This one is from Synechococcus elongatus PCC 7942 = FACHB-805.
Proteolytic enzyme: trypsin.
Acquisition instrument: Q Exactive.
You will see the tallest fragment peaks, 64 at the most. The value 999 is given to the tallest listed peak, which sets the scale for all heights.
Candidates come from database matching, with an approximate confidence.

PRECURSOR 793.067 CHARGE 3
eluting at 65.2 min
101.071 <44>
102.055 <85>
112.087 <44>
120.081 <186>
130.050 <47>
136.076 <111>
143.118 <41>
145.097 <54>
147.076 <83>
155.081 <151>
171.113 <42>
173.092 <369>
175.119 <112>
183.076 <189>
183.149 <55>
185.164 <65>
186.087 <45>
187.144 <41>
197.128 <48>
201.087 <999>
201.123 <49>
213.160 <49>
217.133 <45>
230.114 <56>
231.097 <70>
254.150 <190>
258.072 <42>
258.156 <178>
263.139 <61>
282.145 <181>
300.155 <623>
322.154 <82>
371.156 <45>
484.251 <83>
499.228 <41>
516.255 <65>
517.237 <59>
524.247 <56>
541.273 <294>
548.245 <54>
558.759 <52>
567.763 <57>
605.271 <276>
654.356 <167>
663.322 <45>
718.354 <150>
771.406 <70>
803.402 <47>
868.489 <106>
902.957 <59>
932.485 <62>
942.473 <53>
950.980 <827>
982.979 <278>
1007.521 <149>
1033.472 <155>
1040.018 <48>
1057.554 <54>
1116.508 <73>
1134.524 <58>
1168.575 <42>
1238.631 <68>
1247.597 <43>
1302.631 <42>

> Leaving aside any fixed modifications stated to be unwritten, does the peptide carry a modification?
Yes; oxidation on M20.

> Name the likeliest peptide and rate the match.
EAVLPFDRFPGTDTLLGPEM(+15.99)R 99%

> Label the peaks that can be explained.
a(1) 102.055
Imm-R-NH3 112.087
Imm-F 120.081
internal AV-CO 143.118
internal PG 155.081
internal AV 171.113
a(2) 173.092
y(1) 175.119
b(2)-H2O 183.076
internal VL-CO 185.164
b(2) 201.087
internal VL 213.160
y(2)-CH4SO 258.156
b(3)-H2O 282.145
b(3) 300.155
y(2) 322.154
internal PGTD 371.156
y(4)-CH4SO 484.251
internal PFDR 516.255
y(5)-CH4SO 541.273
y(4) 548.245
y(5) 605.271
y(6)-CH4SO 654.356
internal PFDRF 663.322
y(6) 718.354
y(14)-CH4SO²⁺ 771.406
y(14)²⁺ 803.402
y(8)-CH4SO 868.489
y(8) 932.485
y(17)-CH4SO²⁺ 950.980
y(17)²⁺ 982.979
b(9)-H2O 1057.554
y(12)-CH4SO 1238.631
y(12) 1302.631

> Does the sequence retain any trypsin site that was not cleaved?
The sequence shows 1: after R8.

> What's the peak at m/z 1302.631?
That's y(12) at m/z 1302.631, in other words the last 12 residues (PGTDTLLGPEMR), charge 1+.

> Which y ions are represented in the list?
y1, y2, y4, y5, y6, y8, y12, y14 and y17.